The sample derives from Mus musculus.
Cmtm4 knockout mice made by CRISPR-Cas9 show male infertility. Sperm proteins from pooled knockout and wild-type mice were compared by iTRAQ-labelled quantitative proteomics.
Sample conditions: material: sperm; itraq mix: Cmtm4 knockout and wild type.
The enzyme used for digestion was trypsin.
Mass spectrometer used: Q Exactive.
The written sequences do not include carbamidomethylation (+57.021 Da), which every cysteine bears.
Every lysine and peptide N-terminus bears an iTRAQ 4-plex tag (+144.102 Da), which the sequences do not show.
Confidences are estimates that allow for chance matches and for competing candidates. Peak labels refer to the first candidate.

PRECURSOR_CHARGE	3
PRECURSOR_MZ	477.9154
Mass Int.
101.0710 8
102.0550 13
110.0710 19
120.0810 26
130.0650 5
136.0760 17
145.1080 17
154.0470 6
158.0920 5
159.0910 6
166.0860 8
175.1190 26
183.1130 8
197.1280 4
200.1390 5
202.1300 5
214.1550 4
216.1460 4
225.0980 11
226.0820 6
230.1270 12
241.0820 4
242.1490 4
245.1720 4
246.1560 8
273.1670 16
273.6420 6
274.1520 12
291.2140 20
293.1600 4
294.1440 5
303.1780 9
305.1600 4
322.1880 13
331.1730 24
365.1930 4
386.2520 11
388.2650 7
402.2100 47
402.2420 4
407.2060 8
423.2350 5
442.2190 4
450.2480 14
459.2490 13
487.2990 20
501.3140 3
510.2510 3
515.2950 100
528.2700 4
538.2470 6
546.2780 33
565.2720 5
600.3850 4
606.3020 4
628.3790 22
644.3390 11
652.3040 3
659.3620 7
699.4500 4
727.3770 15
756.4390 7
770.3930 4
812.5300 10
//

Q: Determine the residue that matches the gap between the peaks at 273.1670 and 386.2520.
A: The interval measures 113.0850 and matches leucine or isoleucine (L/I), residue mass 113.0841.

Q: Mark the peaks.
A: y1 +R at 175.1190, y2 +A at 246.1560, y5 +RQE at 659.3620, b1 +Q at 273.1670, b2 +L at 386.2520, b3 +E at 515.2950, b4 +E at 644.3390, y1-NH3 at 158.0920, y6-H2O at 770.3930, a1 at 245.1720, a3 at 487.2990, immonium Q at 101.0710, immonium E at 102.0550, intact tag at 145.1080

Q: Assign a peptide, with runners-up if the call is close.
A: QLEEERQEAR - 99%